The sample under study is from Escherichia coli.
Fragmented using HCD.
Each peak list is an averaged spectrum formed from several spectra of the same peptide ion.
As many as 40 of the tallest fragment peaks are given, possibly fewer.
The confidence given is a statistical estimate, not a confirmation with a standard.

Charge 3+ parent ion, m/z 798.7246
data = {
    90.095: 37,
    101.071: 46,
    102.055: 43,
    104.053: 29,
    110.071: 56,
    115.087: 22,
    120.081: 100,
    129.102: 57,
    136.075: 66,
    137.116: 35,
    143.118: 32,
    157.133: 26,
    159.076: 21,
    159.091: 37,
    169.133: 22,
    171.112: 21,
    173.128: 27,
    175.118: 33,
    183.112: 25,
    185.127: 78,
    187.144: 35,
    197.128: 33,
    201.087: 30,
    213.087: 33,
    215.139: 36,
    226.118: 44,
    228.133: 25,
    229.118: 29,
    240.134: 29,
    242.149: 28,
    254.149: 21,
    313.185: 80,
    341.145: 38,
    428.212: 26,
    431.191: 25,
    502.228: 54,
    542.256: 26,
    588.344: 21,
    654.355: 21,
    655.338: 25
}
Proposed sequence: GAPQDAEQMGISLAEELLNNGAR(+10.01), probability 0.60; or something unlisted, probability 0.40
Labelled peaks: a2 101.07 | Imm-E 102.06 | Imm-M 104.05 | y1 185.13 | b3 226.12 | y3 313.19 | PQD internal 341.15 | y6 654.36